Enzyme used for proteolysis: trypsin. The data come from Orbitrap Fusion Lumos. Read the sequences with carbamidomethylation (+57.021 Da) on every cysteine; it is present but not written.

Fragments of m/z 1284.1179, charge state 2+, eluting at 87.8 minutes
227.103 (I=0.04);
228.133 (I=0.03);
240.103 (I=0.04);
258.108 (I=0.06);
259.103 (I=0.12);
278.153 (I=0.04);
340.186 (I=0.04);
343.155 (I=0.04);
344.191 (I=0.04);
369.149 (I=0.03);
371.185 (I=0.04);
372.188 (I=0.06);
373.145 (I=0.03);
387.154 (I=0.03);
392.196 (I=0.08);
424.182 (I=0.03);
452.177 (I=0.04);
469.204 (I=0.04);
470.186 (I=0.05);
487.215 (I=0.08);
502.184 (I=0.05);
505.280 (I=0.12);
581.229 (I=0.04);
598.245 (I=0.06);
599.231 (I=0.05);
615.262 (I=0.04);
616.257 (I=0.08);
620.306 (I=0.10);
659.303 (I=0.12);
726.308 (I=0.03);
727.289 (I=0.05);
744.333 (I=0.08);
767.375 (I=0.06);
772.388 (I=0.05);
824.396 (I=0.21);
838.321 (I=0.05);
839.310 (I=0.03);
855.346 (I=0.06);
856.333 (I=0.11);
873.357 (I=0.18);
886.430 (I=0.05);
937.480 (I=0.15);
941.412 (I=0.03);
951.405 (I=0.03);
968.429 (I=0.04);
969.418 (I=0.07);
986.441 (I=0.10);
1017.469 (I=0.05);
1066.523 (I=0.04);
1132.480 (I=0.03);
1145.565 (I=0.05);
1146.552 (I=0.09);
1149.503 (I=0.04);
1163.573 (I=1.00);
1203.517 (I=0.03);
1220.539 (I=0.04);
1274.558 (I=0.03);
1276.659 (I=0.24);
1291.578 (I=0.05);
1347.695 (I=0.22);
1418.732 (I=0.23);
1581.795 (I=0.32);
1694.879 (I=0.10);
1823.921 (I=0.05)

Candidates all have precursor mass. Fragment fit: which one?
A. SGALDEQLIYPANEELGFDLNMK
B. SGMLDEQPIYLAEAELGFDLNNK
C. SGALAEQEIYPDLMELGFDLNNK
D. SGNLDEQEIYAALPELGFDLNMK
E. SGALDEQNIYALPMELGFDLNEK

Result: D, SGNLDEQEIYAALPELGFDLNMK. Matched b and y ions stand at 8 for A, 1 for B, 0 for C, 24 for D and 0 for E.

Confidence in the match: firm, 99%
Labelled peaks:
mz,ion
278.153,y2
392.196,y3
505.280,y4
620.306,y5
767.375,y6
824.396,y7
937.480,y8
1066.523,y9
1163.573,y10
1276.659,y11
1347.695,y12
1418.732,y13
1581.795,y14
1694.879,y15
1823.921,y16
259.103,b3
372.188,b4
487.215,b5
616.257,b6
873.357,b8
986.441,b9
1149.503,b10
1220.539,b11
1291.578,b12
1145.565,y10-H2O
1146.552,y10-NH3
469.204,b5-H2O
470.186,b5-NH3
598.245,b6-H2O
599.231,b6-NH3
726.308,b7-H2O
727.289,b7-NH3
855.346,b8-H2O
856.333,b8-NH3
968.429,b9-H2O
969.418,b9-NH3
1132.480,b10-NH3
1203.517,b11-NH3
1274.558,b12-NH3
344.191,a4
227.103,int PE
228.133,int NL
258.108,int EQ
340.186,int LPE
659.303,int PELGFD